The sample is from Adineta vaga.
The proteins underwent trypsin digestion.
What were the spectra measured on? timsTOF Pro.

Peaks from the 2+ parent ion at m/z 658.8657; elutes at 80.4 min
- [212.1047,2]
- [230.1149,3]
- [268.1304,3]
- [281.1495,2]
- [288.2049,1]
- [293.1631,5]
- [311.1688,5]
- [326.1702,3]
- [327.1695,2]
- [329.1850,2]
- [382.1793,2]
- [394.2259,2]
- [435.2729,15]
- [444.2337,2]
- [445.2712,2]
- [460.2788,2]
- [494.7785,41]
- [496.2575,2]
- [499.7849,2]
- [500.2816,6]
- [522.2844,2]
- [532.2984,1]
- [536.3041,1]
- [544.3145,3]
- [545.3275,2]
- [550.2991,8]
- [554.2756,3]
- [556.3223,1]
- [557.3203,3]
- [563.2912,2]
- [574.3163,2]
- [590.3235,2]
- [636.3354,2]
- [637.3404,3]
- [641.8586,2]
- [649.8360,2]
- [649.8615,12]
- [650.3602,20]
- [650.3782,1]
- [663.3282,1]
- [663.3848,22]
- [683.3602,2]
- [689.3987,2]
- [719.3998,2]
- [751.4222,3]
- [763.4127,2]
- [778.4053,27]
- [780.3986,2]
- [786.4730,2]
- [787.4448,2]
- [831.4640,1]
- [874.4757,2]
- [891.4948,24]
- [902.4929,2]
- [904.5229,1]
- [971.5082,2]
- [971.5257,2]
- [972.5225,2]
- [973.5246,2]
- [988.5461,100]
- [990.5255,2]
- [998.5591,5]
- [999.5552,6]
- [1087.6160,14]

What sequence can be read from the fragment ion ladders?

With m/z 658.8657 and charge 2+, the precursor has a neutral mass of 1315.717 Da.

The y ions, taken from the C-terminus, build up from water plus a proton (19.018):
y2 288.2049: +269.1871 = possibly L/I + R (order not shown)
y3 435.2729: +147.0680 = F
y4 550.2991: +115.0262 = D
y5 663.3848: +113.0857 = L/I
y6 778.4053: +115.0205 = D
y7 891.4948: +113.0895 = L/I
y8 988.5461: +97.0513 = P
y9 1087.6160: +99.0699 = V
From the final y ion to the whole peptide (MH+): 229.11 = possibly Q + T (order not shown)

b series, read from the N-terminus, beginning at a proton (1.007):
b2 230.1149: +229.1076 = possibly Q + T (order not shown)
b3 329.1850: +99.0701 = V

From these steps alone: [229.1076 Da]VPLDLDF[269.1871 Da]. L is written for L/I.

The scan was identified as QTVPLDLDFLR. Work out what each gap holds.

229.1076 = QT (calculated 229.106)
269.1871 = LR (calculated 269.185)
Total: 1315.714 Da calculated, 1315.717 Da from the precursor.

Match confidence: almost certain
Peak annotations: 288.2049 = y2; 435.2729 = y3; 550.2991 = y4; 663.3848 = y5; 778.4053 = y6; 891.4948 = y7; 988.5461 = y8; 494.7785 = y8(2+); 1087.6160 = y9; 544.3145 = y9(2+); 230.1149 = b2; 329.1850 = b3; 532.2984 = y4-H2O; 874.4757 = y7-NH3; 971.5257 = y8-NH3; 212.1047 = b2-H2O; 311.1688 = b3-H2O; 636.3354 = b6-H2O; 649.8615 = precursor-H2O(2+); 650.3602 = precursor-NH3(2+); 326.1702 = int PLD; 972.5225 = y8-NH3 iso1; 973.5246 = y8-NH3 iso2